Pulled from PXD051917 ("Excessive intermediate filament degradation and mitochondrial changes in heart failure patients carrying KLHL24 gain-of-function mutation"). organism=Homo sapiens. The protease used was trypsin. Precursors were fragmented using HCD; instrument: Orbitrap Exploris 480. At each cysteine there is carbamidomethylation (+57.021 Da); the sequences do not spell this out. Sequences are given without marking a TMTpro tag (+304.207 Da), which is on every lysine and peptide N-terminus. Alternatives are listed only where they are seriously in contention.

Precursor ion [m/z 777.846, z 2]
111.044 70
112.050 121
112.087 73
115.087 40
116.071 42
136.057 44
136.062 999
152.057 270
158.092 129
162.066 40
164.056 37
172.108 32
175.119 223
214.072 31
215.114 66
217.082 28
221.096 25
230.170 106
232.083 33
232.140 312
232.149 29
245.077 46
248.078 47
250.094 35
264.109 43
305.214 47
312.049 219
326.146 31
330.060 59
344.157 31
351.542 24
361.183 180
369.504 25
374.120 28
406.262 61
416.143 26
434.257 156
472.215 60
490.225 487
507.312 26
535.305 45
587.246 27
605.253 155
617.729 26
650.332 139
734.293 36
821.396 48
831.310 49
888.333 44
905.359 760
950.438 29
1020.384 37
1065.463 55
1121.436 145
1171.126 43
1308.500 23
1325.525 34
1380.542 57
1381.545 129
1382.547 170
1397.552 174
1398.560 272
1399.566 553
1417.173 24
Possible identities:
#1 ETN(deam)GNEDEEGR (prob. 99%)
Molecular formula: C54[13C]7H96N16[15N]2O29 | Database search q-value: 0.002 | Taxon: Homo sapiens | Order not fixed by the main ion series: G4-N5
Identified fragments:
111.044 70 ?
112.050 121 ?
112.087 73 R-NH3 immonium
115.087 40 ?
116.071 42 ?
136.057 44 ?
136.062 999 ?
152.057 270 ?
158.092 129 y1-NH3
162.066 40 ?
164.056 37 ?
172.108 32 ?
175.119 223 y1
214.072 31 ?
215.114 66 y2-NH3
217.082 28 int. TN(deam)
221.096 25 ?
230.170 106 ?
232.083 33 ?
232.140 312 y2
232.149 29 ?
245.077 46 int. ED
248.078 47 ?
250.094 35 ?
264.109 43 ?
305.214 47 tag ion
312.049 219 ?
326.146 31 ?
330.060 59 ?
344.157 31 y3-NH3
351.542 24 ?
361.183 180 y3
369.504 25 ?
374.120 28 int. EDE
406.262 61 a1
416.143 26 int. N(deam)GNE
434.257 156 b1
472.215 60 y4-H2O
490.225 487 y4
507.312 26 a2
535.305 45 b2
587.246 27 y5-H2O
605.253 155 y5
617.729 26 ?
650.332 139 b3
734.293 36 y6
821.396 48 b5
831.310 49 y7-NH3
888.333 44 y8-NH3
905.359 760 y8
950.438 29 b6
1020.384 37 y9
1065.463 55 b7
1121.436 145 y10
1171.126 43 ?
1308.500 23 ?
1325.525 34 ?
1380.542 57 ?
1381.545 129 ?
1382.547 170 ?
1397.552 174 ?
1398.560 272 ?
1399.566 553 ?
1417.173 24 ?